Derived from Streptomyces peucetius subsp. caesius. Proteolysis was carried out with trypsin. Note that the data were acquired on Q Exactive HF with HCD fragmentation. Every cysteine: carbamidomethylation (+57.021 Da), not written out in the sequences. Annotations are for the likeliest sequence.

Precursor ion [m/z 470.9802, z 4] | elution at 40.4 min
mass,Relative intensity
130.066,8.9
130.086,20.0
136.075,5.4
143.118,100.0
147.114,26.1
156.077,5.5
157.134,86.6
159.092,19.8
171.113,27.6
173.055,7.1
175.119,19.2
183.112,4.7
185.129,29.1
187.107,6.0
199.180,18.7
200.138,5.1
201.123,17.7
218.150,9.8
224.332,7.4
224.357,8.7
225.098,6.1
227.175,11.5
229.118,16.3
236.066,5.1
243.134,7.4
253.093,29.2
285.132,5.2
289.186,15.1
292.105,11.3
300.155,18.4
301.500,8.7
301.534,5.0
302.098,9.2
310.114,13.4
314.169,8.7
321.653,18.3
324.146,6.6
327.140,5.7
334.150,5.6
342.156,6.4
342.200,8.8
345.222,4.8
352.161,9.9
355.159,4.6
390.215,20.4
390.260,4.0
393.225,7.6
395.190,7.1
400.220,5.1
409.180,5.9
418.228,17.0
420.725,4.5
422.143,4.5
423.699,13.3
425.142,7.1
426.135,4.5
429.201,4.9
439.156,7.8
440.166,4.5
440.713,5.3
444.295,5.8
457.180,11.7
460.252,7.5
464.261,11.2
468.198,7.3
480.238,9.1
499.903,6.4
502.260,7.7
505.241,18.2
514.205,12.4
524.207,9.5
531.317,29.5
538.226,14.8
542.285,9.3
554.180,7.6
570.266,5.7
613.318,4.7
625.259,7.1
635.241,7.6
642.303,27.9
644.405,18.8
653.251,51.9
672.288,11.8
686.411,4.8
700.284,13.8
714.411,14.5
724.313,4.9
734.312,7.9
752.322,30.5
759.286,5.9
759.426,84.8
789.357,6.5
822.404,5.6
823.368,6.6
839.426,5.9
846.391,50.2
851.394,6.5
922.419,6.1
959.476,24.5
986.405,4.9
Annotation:
* 147.114 = y1
* 390.215 = y3
* 505.241 = y4
* 642.303 = y5
* 321.653 = y5^2+
* 789.357 = y6
* 395.190 = y6^2+
* 846.391 = y7
* 423.699 = y7^2+
* 959.476 = y8
* 480.238 = y8^2+
* 171.113 = b2
* 823.368 = b8
* 922.419 = b9
* 130.086 = y1-NH3
* 143.118 = a2
* 302.098 = int. GDE
* 310.114 = int. DHG
* 342.156 = int. GFH
* 342.200 = int. EVI
* 352.161 = int. VDH
* 425.142 = int. DHGD
* 439.156 = int. HGDE
* 159.092 = imm. W
Hits:
#1 AVVDHGDEVIGFHDGWK [confident, 99%]
Modifications: none
Chemical formula: C85H121N23O26
Monoisotopic mass: 1879.8853 Da
Matched intensity: 34%
Backbone bonds with an ion: 9 of 16
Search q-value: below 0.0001
Source protein: ATP-dependent 6-phosphofructokinase (pfkA, A0ABY6I228)
Location: 26-42